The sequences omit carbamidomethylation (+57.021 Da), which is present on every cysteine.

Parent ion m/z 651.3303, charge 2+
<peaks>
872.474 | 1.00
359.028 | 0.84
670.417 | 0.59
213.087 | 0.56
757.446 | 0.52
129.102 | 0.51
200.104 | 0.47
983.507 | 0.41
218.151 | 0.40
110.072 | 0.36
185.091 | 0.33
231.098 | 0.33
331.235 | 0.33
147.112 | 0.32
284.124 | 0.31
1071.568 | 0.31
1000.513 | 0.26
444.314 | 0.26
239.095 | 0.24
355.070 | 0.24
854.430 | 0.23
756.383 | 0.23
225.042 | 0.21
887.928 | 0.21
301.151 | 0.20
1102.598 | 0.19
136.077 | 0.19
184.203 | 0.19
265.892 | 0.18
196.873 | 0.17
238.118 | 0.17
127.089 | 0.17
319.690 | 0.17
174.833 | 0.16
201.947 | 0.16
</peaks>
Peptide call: ETAQDSPELLAK
Probability correct: 99%
Modified residues: none
Formula: C55H92N14O22
Precursor error: -3.8 ppm
Matched intensity: 62%
Backbone bonds with an ion: 9 of 11
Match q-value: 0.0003
Source protein: Protein CBP3, mitochondrial (CBP3, P21560)
Position in protein: 39-50
Species: Saccharomyces cerevisiae
Observed mass: 1300.646 Da
Residues whose order the peaks leave open: E1-T2, P7-E8
Matched peaks: y1-18 (129.102); y1 (147.112); int. SP (185.091); int. AQ (200.104); b2-18 (213.087); y2 (218.151); b2 (231.098); b3-18 (284.124); int. TAQ (301.151); y3 (331.235); y4 (444.314); y6 (670.417); y7 (757.446); y8 (872.474); y9-17 (983.507); y9 (1000.513); y10 (1071.568)

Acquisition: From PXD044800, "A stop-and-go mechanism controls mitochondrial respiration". The sample derives from Saccharomyces cerevisiae. Experimental condition: material: mitochondria. The digesting enzyme was trypsin. Acquisition was done on Orbitrap Exploris 480.